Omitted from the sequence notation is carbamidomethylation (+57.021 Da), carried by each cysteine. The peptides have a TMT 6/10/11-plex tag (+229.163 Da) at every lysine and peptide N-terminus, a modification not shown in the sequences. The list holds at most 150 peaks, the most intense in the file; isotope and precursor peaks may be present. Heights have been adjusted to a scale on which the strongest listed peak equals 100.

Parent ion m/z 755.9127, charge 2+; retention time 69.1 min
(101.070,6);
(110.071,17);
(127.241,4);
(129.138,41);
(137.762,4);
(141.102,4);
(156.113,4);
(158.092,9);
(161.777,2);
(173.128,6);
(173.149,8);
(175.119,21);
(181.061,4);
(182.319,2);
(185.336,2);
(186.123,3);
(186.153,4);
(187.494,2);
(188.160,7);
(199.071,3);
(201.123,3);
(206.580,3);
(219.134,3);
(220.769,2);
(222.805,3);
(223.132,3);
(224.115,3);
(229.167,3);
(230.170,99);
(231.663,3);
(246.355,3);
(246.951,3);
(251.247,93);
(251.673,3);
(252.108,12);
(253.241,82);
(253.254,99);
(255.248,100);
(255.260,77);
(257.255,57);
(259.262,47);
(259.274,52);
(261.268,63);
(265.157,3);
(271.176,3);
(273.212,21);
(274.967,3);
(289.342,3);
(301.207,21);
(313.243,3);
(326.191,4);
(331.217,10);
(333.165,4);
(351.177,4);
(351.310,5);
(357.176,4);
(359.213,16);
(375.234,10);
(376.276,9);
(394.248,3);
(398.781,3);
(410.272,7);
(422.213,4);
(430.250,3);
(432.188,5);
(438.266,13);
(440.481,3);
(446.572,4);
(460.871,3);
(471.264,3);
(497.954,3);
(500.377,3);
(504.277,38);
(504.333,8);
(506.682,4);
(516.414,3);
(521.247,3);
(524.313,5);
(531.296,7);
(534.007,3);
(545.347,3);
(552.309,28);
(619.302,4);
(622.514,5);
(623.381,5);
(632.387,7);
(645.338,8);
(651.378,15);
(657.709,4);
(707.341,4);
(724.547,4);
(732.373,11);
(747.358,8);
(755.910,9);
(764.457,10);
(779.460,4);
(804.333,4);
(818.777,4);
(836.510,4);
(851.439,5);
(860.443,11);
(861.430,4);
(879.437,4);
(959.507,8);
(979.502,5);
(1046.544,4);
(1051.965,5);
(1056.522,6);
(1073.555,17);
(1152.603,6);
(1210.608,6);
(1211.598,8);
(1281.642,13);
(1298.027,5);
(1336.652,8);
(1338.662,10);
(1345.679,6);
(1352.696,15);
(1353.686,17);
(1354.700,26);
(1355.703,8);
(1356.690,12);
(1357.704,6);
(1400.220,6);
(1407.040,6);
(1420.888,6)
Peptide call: EATNSFQQK
Certainty: 90%
Mods: only the fixed ones | Formula: C60[13C]8H109N15[15N]2O21 | Calculated mass: 1509.8193 Da | Cleavages seen: 8 of 8 | Source protein: Galactokinase (MGAL_10B005745, A0A8B6GIP4) | Position in protein: 14-22 | Neutral mass: 1509.811 Da
Peak labels: immonium Q at 101.070, reporter ion at 129.138, cleaved tag at 230.170, a_1 at 331.217, b_1 at 359.213, y_1 at 376.276, b_2 at 430.250, y_2 at 504.333, b_3 at 531.296, y_3 at 632.387, b_4 at 645.338, b_5 at 732.373, y_4 at 779.460, a_6 at 851.439, b_6-H2O at 861.430, b_6 at 879.437, y_8 at 1152.603

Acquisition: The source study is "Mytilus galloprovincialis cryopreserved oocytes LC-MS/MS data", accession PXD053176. Sample source (organism): Mytilus galloprovincialis. The sample: material: oocytes; multiplexed conditions: seawater control, DMSO 1.5 M, ethylene glycol 1.5 M, each cryoprotectant with flash freezing or monitored slow freezing; fraction: 3. The peptides come from proteins digested with trypsin. MS instrument: LTQ Orbitrap Elite.